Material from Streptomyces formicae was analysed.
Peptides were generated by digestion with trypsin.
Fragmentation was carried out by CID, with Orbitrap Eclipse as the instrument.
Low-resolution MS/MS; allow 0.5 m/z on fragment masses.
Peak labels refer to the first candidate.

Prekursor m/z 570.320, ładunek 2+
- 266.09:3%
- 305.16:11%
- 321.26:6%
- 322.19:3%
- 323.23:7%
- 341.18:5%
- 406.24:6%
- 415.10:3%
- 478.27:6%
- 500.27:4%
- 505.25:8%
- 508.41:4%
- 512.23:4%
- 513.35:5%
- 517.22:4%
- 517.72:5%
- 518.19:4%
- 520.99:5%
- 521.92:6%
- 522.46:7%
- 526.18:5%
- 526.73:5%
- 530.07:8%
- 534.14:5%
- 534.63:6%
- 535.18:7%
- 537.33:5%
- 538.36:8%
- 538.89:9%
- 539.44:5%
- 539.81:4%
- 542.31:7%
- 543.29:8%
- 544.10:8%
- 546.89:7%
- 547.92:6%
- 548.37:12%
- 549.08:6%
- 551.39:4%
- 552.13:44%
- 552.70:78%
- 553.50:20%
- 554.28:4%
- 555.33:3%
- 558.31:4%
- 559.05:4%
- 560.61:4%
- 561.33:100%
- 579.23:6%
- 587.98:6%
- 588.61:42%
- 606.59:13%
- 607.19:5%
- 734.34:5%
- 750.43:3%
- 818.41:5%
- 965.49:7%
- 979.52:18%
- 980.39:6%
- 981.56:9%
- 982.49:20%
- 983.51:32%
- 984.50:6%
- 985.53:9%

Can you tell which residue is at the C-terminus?
Residue: arginine (R).

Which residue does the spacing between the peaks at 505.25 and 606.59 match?
The gap equals 101.34 and corresponds to threonine (T), which has a residue mass of 101.05.

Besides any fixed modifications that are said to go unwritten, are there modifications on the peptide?
Yes; a TMTpro tag on the N-terminus.

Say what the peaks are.
b1 406.24
b2 505.25
y5-NH3 517.22
y5 534.14
prec-H2O(2+) 561.33
b3 606.59
y7 734.34
b5 750.43
b7 965.49

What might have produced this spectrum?
[TMTpro]-TVTSGSQR [0.95]

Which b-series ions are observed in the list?
b1, b2, b3, b5 and b7.

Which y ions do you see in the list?
y5 and y7.

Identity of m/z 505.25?
You are looking at b2 at m/z 505.25, which corresponds to the first 2 residues (TV), charge 1+.